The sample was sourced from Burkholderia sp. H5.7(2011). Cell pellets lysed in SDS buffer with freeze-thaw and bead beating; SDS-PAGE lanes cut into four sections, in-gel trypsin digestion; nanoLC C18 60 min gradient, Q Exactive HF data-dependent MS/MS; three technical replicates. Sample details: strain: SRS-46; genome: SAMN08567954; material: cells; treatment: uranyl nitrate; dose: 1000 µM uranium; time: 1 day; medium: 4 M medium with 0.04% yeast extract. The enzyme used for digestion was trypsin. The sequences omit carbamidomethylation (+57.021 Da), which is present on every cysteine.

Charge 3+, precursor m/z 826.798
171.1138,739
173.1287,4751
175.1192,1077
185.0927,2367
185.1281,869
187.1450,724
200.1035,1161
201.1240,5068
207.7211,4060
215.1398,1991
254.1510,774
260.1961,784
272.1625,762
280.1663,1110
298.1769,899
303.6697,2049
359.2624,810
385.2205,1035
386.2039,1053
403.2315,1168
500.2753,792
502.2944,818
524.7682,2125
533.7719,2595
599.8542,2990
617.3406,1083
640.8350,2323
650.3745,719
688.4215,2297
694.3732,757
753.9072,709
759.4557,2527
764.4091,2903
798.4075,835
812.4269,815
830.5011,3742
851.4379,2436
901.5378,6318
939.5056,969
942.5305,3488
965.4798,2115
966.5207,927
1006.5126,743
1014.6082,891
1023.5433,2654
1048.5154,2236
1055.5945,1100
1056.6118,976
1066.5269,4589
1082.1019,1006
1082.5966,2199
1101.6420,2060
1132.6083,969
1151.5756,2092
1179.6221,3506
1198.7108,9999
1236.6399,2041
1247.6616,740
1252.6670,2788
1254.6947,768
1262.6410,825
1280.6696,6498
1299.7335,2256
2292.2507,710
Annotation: {"y6": 688.4215, "y7 +A": 759.4557, "y8 +A": 830.5011, "y9 +A": 901.5378, "y10 +I": 1014.6082, "y11 +S": 1101.6420, "y12 +P": 1198.7108, "y12^2+": 599.8542, "y13 +T": 1299.7335, "y13^2+": 650.3745, "b5": 617.3406, "b6 +F": 764.4091, "b7 +S": 851.4379, "b8 +N": 965.4798, "b9 +T": 1066.5269, "b9^2+": 533.7719, "b10 +L": 1179.6221, "b11 +T": 1280.6696, "b11^2+": 640.8350, "b18^2+": 939.5056, "b9-18": 1048.5154, "b9-18^2+": 524.7682, "b11-18": 1262.6410, "a11": 1252.6670, "internal-SI-28": 173.1287, "internal-PS": 185.0927, "internal-IA": 185.1281, "internal-TL-28": 187.1450, "internal-SI": 201.1240, "internal-TL": 215.1398, "internal-SIA-18": 254.1510, "internal-SIA": 272.1625, "internal-PSI-18": 280.1663, "internal-PSI": 298.1769}
Top hit: SRPYLFSNTLTPSIAAASLKVLE, almost certain
Calculated mass: 2477.3530 Da; Cleavages seen: 14 of 22; Observed mass: 2477.372 Da